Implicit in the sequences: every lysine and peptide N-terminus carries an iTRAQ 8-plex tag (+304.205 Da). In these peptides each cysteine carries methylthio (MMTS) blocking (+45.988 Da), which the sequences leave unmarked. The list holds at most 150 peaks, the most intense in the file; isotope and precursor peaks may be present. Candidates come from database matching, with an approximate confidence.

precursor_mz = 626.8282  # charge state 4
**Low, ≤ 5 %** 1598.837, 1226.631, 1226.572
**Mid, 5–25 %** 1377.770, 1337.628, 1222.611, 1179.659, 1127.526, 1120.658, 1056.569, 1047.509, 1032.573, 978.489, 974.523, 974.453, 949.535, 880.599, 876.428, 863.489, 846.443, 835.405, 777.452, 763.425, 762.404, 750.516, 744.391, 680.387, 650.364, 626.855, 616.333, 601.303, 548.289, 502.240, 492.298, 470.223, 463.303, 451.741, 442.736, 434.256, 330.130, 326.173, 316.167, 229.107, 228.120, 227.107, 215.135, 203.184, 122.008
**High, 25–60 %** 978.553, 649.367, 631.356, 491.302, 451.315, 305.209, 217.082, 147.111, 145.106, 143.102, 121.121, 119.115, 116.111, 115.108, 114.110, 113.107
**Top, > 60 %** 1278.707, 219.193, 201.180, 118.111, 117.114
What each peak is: reporter (113.107), reporter (114.110), reporter (115.108), reporter (116.111), reporter (117.114), reporter (118.111), reporter (119.115), reporter (121.121), cleaved tag (305.209), y1 (451.315), a1 (463.303), b1 (491.302), internal-VMRD (502.240), b3-H2O (631.356), b3 (649.367), b3 iso1 (650.364), y9-H2O^2+ (680.387), b5 (863.489), b7 (1127.526), y7 (1179.659), b8 (1226.572), y8 (1278.707), y9 (1377.770)
Interpretation: WGTLTDCVVMRDPQTK
How sure: highly likely
PTMs: only the fixed ones | Calculated monoisotopic mass: 2503.2847 Da | Error: -0.4 ppm | Species: Homo sapiens | Measured neutral mass: 2503.284 Da | Residues the ladder does not order: G2-T3, L4-T5, D6-C7, M10-T15

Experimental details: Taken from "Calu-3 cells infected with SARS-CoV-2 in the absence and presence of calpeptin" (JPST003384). Taxonomy: Homo sapiens. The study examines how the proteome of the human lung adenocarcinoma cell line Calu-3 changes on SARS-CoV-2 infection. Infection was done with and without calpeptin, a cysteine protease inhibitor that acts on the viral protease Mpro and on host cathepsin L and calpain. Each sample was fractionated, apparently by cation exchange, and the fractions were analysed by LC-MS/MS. Experimental condition: strain: Calu-3; material: cells. The sample was digested using trypsin. Mass spectrometer: TripleTOF 5600.